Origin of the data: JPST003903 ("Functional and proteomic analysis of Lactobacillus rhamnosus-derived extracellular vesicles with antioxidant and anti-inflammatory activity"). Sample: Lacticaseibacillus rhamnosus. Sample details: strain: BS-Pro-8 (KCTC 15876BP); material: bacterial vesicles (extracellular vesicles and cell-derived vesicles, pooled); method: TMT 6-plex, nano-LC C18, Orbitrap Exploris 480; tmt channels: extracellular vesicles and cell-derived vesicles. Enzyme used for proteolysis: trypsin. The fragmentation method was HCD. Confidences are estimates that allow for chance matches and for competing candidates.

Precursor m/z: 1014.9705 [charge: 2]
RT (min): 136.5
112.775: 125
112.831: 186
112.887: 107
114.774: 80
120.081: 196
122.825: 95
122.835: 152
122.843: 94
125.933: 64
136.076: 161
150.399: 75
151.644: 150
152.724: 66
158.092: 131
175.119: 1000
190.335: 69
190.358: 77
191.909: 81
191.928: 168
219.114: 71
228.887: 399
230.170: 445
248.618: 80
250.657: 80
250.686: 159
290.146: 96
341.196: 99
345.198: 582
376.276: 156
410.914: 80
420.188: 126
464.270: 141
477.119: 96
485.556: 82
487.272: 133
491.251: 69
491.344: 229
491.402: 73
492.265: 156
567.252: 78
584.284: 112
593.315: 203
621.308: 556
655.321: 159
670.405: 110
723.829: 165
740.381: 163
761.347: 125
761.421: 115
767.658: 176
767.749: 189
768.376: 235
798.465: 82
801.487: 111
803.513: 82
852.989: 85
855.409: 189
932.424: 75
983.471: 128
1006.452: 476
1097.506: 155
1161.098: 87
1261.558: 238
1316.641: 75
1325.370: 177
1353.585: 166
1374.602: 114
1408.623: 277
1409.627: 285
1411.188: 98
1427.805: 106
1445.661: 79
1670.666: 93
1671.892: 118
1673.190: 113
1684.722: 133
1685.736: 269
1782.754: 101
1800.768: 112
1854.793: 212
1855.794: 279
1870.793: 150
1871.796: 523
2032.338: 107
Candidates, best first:
1) (+229.16)-DFEFSQNYNAFFDR (99%)
Formula: C91[13C]4H126N21[15N]O28
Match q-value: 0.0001
Measured neutral mass: 2027.926 Da
Peak annotations: {"y1": 175.119, "b1": 345.198, "b3": 621.308, "prec-17^2+": 1006.452, "tag ion": 230.170, "y11 iso1": 1409.627, "b13 iso1": 1855.794, "y11": 1408.623, "y10": 1261.558, "b4": 768.376, "b13": 1854.793, "a3": 593.315, "F immonium": 120.081, "b5": 855.409, "a4": 740.381, "Y immonium": 136.076, "y5": 655.321, "b2": 492.265, "b7": 1097.506, "a2": 464.270, "y13": 1684.722, "y1-17": 158.092, "b6": 983.471, "y3-17": 420.188, "b9": 1374.602, "y4": 584.284, "y2": 290.146, "b10": 1445.661, "y4-17": 567.252, "y7": 932.424, "internal AF": 219.114}